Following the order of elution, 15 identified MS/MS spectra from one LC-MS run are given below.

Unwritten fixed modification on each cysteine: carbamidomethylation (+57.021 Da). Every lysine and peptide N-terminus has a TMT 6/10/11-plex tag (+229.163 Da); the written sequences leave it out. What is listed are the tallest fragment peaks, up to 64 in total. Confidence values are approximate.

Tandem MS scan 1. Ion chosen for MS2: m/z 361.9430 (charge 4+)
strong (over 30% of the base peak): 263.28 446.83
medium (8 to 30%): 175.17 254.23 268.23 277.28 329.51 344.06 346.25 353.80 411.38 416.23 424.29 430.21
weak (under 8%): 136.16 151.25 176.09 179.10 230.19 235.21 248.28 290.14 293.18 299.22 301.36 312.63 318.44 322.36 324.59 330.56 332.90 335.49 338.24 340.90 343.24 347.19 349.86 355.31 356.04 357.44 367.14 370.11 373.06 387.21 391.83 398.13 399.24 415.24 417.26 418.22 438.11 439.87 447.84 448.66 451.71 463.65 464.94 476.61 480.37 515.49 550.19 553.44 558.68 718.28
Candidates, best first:
* VSHADRYPDR (prob. 0.99)
Fragment assignments: y(7)++ = 446.83, b(3)++ = 277.28, y(5)++ or b(7)+++ = 353.80, y(6)++ = 411.38, b(1) = 329.51, b(2) = 416.23, y(8)+++ = 344.06, b(9)+++ = 424.29, y(1) = 175.17, y(3) = 387.21, y(8)++ = 515.49, b(2) iso1 = 417.26, y(2) = 290.14

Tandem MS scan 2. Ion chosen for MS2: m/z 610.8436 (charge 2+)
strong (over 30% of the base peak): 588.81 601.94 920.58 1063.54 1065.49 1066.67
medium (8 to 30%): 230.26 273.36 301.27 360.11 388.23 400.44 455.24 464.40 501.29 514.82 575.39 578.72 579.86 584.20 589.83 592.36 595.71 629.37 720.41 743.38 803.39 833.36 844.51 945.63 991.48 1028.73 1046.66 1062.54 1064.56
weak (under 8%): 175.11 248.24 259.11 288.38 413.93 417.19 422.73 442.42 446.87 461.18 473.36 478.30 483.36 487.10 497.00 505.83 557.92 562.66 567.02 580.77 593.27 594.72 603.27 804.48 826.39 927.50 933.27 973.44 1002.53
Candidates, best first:
* ASLQNTTTR (prob. 0.99)
Fragment assignments: precursor-H2O++ = 601.94, y(8) = 920.58, b(4) = 629.37, b(5) = 743.38, b(3) = 501.29, b(1) = 301.27, b(8) = 1046.66, b(7) = 945.63, b(6) = 844.51, y(5) = 592.36, b(2) = 388.23, y(7) = 833.36, y(6) = 720.41, a(1) = 273.36, y(5)-NH3 = 575.39, b(8)-H2O = 1028.73, a(2) or y(3)-NH3 = 360.11, y(5) iso1 = 593.27, a(3) = 473.36, y(7)++ = 417.19, b(3)-H2O = 483.36, b(7)-H2O = 927.50, y(2)-NH3 = 259.11, y(4) = 478.30, b(6)-H2O = 826.39, y(1) = 175.11

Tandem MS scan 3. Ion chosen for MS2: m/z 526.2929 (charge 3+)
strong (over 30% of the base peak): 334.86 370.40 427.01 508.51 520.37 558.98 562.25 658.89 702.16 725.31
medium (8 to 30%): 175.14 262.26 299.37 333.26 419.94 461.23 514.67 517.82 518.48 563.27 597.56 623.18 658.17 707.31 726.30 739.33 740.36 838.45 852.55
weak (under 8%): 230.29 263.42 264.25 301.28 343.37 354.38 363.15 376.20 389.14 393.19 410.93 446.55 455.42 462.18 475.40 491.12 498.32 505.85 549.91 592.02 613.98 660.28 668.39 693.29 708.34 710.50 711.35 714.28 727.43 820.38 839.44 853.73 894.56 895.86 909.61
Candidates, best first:
* APQAAALYTQASR (prob. 0.99)
Fragment assignments: b(7)++ = 427.01, b(6)++ or a(2) = 370.40, b(8)++ = 508.51, y(6) = 725.31, precursor-H2O+++ = 520.37, b(5)++ = 334.86, b(9)++ = 558.98, y(5) = 562.25, b(12)++ = 702.16, b(6) = 739.33, y(2) = 262.26, b(4)++ = 299.37, y(6) iso1 = 726.30, y(3) = 333.26, y(4) = 461.23, y(7) = 838.45, y(6)-H2O = 707.31, b(4) = 597.56, b(6) iso1 = 740.36, b(7) = 852.55, b(10)++ = 623.18, y(1) = 175.14, y(7)++ = 419.94, y(5) iso1 = 563.27, y(8) = 909.61, y(8)++ = 455.42, y(6)++ = 363.15, b(5) = 668.39, y(7) iso1 = 839.44, y(4) iso1 = 462.18, b(1) = 301.28, a(3) = 498.32, b(7) iso1 = 853.73

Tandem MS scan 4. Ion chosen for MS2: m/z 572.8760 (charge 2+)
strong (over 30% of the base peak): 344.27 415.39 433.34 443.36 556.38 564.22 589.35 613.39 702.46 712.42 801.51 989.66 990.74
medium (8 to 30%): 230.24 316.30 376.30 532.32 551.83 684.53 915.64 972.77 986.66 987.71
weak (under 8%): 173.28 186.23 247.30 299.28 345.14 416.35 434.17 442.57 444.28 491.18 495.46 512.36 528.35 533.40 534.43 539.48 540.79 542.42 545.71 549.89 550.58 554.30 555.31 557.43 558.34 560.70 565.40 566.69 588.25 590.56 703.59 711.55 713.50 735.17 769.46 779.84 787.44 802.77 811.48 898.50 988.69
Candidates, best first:
* NVLGVGK (prob. 0.99)
Fragment assignments: y(5) = 702.46, y(4) = 589.35, b(2) = 443.36, b(3) = 556.38, precursor-H2O++ = 564.22, y(2) = 433.34, b(1) = 344.27, b(5) = 712.42, a(2) or y(2)-H2O = 415.39, y(6) = 801.51, b(4) = 613.39, y(3) = 532.32, y(1) = 376.30, a(5) or y(5)-H2O = 684.53, a(1) = 316.30, b(6) = 769.46, y(5) iso1 = 703.59, a(3) = 528.35, y(2) iso1 = 434.17, b(2) iso1 = 444.28, b(3) iso1 = 557.43, b(5) iso1 = 713.50, b(3)-NH3 = 539.48, y(3) iso1 = 533.40

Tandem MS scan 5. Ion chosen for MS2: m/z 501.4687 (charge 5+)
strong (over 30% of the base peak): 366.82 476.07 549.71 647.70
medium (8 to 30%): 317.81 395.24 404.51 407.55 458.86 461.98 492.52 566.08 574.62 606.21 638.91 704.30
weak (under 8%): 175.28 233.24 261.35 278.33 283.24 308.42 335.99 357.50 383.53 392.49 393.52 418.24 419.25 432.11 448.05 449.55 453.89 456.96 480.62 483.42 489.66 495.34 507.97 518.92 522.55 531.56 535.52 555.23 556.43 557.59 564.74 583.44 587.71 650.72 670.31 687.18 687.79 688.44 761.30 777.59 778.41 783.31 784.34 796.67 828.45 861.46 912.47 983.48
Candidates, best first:
* KPEHFLYFAELDHNER (prob. 0.99)
Fragment assignments: b(4)++ = 476.07, y(10)++ = 647.70, b(5)+++ = 366.82, b(5)++ = 549.71, y(9)++ = 566.08, y(11)++ = 704.30, b(3)++ = 407.55, y(8)++ = 492.52, b(6)++ or b(11)-H2O+++ = 606.21, b(10)+++ = 574.62, y(4)++ = 278.33, y(3) = 418.24, y(4) = 555.23, y(5) = 670.31, y(12)++ = 777.59, y(1) = 175.28, y(6) = 783.31, y(4) iso1 = 556.43, y(8) = 983.48, y(6) iso1 = 784.34, y(3) iso1 = 419.25

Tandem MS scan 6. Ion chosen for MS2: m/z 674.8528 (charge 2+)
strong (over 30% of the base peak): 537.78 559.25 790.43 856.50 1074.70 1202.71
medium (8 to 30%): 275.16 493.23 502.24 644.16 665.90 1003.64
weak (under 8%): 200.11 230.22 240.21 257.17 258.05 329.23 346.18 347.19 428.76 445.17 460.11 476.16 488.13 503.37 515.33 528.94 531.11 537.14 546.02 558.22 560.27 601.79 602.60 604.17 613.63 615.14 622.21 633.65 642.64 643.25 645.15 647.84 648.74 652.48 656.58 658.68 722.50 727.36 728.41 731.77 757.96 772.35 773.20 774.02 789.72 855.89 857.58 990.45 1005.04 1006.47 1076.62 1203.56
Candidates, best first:
* ETVPAEFAQQ (prob. 0.99)
Fragment assignments: b(3) = 559.25, y(7) = 790.43, b(8) = 1074.70, b(6) = 856.50, b(9) = 1202.71, b(7) = 1003.64, y(4) = 493.23, precursor-H2O++ = 665.90, y(2) = 275.16, b(5) = 727.36, y(3) = 346.18, y(2)-H2O = 257.17, y(5) = 622.21, b(3) iso1 = 560.27, y(3)-NH3 = 329.23, y(4)-NH3 = 476.16, b(9) iso1 = 1203.56, b(6) iso1 = 857.58, b(4) = 656.58, b(5) iso1 = 728.41

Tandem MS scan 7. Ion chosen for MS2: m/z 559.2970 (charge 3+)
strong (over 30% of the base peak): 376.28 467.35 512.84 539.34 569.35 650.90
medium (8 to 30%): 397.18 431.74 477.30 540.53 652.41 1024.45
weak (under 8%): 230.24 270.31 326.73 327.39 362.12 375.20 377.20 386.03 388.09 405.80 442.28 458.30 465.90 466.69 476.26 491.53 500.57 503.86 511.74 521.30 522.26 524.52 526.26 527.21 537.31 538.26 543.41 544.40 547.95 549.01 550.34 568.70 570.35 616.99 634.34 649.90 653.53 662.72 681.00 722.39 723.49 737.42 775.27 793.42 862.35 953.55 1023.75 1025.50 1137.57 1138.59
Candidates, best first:
* SFEEACALYK (prob. 0.99)
Fragment assignments: y(2) = 539.34, b(9)++ = 650.90, b(8)++ = 569.35, y(1) = 376.28, b(7)++ = 512.84, b(6)++ = 477.30, y(3) = 652.41, b(7) = 1024.45, y(2) iso1 = 540.53, b(5)++ = 397.18, y(1) iso1 = 377.20, b(5) = 793.42, y(4) = 723.49, y(5)++ = 442.28, b(7) iso1 = 1025.50, y(3)++ = 326.73, b(8) = 1137.57, b(6) = 953.55, b(4) = 722.39, y(3) iso1 = 653.53, y(2)-H2O = 521.30, b(8) iso1 = 1138.59, y(2)-H2O iso1 = 522.26

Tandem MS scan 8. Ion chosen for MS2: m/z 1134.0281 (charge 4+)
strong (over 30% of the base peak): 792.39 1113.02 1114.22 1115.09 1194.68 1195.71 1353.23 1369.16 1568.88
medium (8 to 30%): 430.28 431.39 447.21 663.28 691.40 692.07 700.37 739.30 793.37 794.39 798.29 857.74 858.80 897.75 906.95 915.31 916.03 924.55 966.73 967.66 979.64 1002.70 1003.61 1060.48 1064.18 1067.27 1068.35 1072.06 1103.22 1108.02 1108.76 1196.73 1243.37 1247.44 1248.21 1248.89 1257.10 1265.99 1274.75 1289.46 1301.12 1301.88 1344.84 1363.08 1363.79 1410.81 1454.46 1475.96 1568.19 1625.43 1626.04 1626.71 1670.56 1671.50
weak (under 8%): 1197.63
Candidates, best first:
* GCPFTPGNSHDGEEDQWEQEAPTTRPADGPLEVGPDGVVR (prob. 0.90)
Fragment assignments: b(28)+++ = 1114.22, y(12) = 1194.68, b(5) = 792.39, b(20)++ = 1265.99, y(4) = 430.28, y(20)++ = 1002.70, b(4) = 691.40, b(16)++ = 979.64, b(21)++ = 1301.12, b(15)++ = 915.31, b(11)++ = 700.37, y(29)++ or b(26)-H2O++ = 1568.19, y(30)++ = 1625.43, y(21)++ = 1067.27, b(2) = 447.21, b(8) = 1060.48, y(8) = 798.29, b(28)++ = 1670.56, y(14)-NH3 = 1363.79

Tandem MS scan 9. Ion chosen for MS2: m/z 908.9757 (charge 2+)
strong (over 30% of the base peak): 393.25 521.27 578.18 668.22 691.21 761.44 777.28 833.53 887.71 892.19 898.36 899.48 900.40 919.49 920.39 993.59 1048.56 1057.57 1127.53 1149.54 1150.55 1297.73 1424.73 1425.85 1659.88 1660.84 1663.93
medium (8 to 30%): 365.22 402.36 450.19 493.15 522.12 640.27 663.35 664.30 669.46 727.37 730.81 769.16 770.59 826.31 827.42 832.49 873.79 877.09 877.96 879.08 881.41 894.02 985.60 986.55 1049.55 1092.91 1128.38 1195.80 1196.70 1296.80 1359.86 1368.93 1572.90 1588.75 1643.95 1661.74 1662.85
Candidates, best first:
* YGAFTESPLYAAAAR (prob. 0.99)
Fragment assignments: precursor-H2O++ = 900.40, b(3) = 521.27, b(4) = 668.22, b(6) = 898.36, y(11) = 1149.54, y(9) = 919.49, y(14) = 1424.73, b(1) = 393.25, y(10) = 1048.56, y(8) = 832.49, b(2) = 450.19, b(7) = 985.60, a(3) = 493.15, b(3) iso1 = 522.12, y(12) = 1296.80, a(1) = 365.22, b(6)-NH3 = 881.41

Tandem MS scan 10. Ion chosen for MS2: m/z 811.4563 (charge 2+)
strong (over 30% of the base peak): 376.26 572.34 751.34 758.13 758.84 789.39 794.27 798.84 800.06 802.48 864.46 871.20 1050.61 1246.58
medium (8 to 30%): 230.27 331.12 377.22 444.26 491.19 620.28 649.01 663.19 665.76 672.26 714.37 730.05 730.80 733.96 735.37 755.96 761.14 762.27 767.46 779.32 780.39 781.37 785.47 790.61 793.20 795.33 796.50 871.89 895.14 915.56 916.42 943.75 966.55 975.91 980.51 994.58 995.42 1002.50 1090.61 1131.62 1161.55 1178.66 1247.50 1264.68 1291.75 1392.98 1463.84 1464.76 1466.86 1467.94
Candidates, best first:
* TIQWIMEDK (prob. 0.99)
Fragment assignments: precursor-H2O++ = 802.48, b(8) = 1246.58, y(1) = 376.26, y(4) = 751.34, y(6) = 1050.61, y(5) = 864.46, b(3) = 572.34, y(7) = 1178.66, y(2) = 491.19, b(7) = 1131.62, y(8) = 1291.75, b(6) = 1002.50, b(2) = 444.26, y(3) = 620.28, b(1) = 331.12, y(7)-NH3 = 1161.55, b(8) iso1 = 1247.50, y(1) iso1 = 377.22

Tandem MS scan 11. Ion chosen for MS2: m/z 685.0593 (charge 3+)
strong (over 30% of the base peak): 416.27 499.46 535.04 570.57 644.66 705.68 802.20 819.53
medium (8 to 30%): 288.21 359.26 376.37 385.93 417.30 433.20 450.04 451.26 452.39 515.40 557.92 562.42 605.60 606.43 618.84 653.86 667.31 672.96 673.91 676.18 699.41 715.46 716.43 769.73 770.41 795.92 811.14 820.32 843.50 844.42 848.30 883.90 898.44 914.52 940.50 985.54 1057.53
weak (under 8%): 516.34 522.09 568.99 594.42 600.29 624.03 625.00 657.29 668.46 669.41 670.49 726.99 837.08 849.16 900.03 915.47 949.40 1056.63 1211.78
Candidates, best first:
* AVGLEAQVAAAQAEVGALR (prob. 0.99)
Fragment assignments: b(9)++ = 535.04, b(13)++ = 705.68, b(10)++ = 570.57, y(4) = 416.27, b(8)++ = 499.46, b(15)++ = 819.53, b(16)++ = 848.30, y(7) = 715.46, y(3) = 359.26, b(6) = 770.41, y(5) = 515.40, y(9) = 914.52, b(5) = 699.41, y(8) = 843.50, y(10) = 985.54, y(2) = 288.21, y(7) iso1 = 716.43, b(7) = 898.44, y(4) iso1 = 417.30, y(9) iso1 = 915.47, y(11) = 1056.63, y(5) iso1 = 516.34

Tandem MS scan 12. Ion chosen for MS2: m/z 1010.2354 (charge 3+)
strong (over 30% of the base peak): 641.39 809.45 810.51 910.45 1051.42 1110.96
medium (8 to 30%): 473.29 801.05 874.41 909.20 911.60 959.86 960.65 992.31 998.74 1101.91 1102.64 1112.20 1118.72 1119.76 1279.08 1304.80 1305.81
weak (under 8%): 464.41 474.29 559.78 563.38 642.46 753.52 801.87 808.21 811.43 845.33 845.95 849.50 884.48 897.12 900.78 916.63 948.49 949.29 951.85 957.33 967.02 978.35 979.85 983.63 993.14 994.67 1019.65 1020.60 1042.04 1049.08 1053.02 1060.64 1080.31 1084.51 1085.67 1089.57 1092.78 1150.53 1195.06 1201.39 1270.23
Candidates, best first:
* YAVASQVAVWGGSLAGATTVTPAPAPK (prob. 0.90)
Fragment assignments: b(20)-H2O++ = 1051.42, y(6) = 809.45, y(7) = 910.45, b(21)++ = 1110.96, y(6) iso1 = 810.51, y(4) = 641.39, y(2) = 473.29, y(7) iso1 = 911.60, b(9) = 1118.72, b(9) iso1 = 1119.76, b(25)++ = 1279.08, b(14)-H2O++ = 801.05, b(10) = 1304.80, b(10) iso1 = 1305.81, b(18)++ = 959.86, b(16)++ = 874.41, b(8) = 1019.65, y(4) iso1 = 642.46, b(3) = 563.38, b(7) = 948.49, y(2) iso1 = 474.29, b(2) = 464.41, b(8) iso1 = 1020.60, b(6) = 849.50

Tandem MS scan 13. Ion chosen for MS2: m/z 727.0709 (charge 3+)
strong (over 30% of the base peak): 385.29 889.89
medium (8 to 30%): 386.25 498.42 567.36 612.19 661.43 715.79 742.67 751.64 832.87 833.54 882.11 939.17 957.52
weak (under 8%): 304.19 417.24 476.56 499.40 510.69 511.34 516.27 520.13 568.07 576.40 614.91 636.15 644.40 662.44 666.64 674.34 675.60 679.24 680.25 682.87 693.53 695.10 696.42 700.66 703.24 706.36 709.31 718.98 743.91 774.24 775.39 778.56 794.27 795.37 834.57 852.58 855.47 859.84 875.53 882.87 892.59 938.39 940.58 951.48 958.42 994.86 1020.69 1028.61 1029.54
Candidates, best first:
* LQPNLGVSLAYDYVLER (prob. 0.99)
Fragment assignments: b(10)++ = 612.19, y(5)-H2O = 661.43, y(4)-H2O = 498.42, b(13)++ = 832.87, b(14)++ = 882.11, b(9)-H2O++ = 567.36, y(7) = 957.52, y(7) iso1 = 958.42, y(2) = 304.19, b(9)++ = 576.40, y(8) = 1028.61, y(3) = 417.24, b(6) = 852.58, y(8) iso1 = 1029.54, y(4) = 516.27, y(10)++ = 614.91

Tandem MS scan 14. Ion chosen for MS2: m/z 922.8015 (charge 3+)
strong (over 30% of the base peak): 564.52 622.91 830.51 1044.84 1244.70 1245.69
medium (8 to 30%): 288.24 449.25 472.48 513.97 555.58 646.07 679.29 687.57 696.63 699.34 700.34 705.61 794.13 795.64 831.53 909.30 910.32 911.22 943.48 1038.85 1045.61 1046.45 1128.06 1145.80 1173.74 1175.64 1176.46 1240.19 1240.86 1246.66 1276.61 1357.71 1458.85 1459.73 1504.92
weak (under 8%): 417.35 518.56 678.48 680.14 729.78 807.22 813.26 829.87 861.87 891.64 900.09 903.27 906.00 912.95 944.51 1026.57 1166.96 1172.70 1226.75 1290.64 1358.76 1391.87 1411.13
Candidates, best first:
* GIVAEMLTTYTLPTHDDFDEIR (prob. 0.99)
Fragment assignments: y(10) = 1244.70, y(10) iso1 = 1245.69, y(10)++ = 622.91, b(6) = 830.51, b(17)++ = 1044.84, b(5) = 699.34, y(5) or y(11)++ = 679.29, y(7) = 909.30, b(7) = 943.48, b(11)++ = 705.61, y(11) = 1357.71, b(5) iso1 = 700.34, y(6) = 794.13, y(12) iso1 = 1459.73, y(12) = 1458.85, y(8) = 1046.45, b(6) iso1 = 831.53, b(12)-H2O = 1504.92, y(21)++ = 1240.86, b(9) = 1145.80, b(20)++ = 1240.19, y(2) = 288.24, b(7)++ = 472.48, b(11)-H2O++ = 696.63, y(7) iso1 = 910.32, y(14)++ = 861.87, b(11)-H2O = 1391.87, y(11) iso1 = 1358.76, y(3) = 417.35, b(10)-H2O = 1290.64, b(8)-H2O = 1026.57, b(7) iso1 = 944.51, y(12)++ = 729.78

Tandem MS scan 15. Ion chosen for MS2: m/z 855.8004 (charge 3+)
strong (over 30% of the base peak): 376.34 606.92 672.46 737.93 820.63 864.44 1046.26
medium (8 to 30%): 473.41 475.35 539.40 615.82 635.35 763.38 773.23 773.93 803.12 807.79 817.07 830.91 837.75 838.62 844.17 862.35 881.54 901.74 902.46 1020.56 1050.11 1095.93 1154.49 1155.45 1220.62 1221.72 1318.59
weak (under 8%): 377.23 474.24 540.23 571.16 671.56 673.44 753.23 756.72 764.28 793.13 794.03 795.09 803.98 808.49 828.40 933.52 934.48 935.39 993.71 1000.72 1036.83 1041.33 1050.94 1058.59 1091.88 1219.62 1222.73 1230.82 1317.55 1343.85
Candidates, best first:
* TMLDTAPVTALMASLGQCVK (prob. 0.99)
Fragment assignments: y(5) = 820.63, b(11)++ = 672.46, b(18)++ = 1046.26, b(10)-H2O++ = 606.92, y(1) = 376.34, b(12)++ = 737.93, b(15)-H2O++ = 864.44, y(4) = 763.38, y(2) = 475.35, b(14)++ = 817.07, b(13)++ or b(5)-H2O = 773.23, b(10)++ = 615.82, y(3) = 635.35, b(16)++ = 902.46, b(19)++ = 1095.93, b(6) = 862.35, y(7) = 1020.56, b(8) = 1058.59, b(11) = 1343.85, y(6) = 933.52, y(13)-H2O++ = 795.09, b(10) = 1230.82, y(1) iso1 = 377.23, y(4) iso1 = 764.28

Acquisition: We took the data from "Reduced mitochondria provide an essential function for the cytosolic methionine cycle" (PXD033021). Sample species: Paratrimastix pyriformis. Recorded for this sample: material: cells; tmt channels: differential centrifugation subcellular fractions (LOPIT). Protease for the digest: trypsin. Fragmentation: CID; instrument: Orbitrap Fusion. Fragment masses are of low resolution, good to about 0.5 m/z.